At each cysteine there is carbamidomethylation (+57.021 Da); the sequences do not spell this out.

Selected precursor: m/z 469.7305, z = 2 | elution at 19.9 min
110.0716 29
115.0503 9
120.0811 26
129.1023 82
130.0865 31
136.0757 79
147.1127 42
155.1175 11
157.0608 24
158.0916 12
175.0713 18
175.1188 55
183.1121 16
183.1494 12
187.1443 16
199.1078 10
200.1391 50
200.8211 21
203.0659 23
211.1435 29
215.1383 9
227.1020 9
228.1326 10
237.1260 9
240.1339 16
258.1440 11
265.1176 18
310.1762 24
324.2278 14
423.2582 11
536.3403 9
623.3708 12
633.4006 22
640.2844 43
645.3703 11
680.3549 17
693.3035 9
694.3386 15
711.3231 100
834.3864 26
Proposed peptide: NLASCAFR (prob. 90%)
Mods: only the fixed ones | Formula: C39H63N13O12S | Calculated mass: 937.4440 Da | Precursor error: +2.6 ppm | Backbone bonds with an ion: 3 of 7
Assigned peaks:
  711.32 y6
  175.12 y1
  200.14 a2
  640.28 y5
  120.08 imm. F
  158.09 y1-NH3
  228.13 b2
  693.30 y6-H2O

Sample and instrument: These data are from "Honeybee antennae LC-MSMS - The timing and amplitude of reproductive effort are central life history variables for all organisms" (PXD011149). The sample under study is from Apis mellifera. The protease used was trypsin. The instrument used was Q Exactive.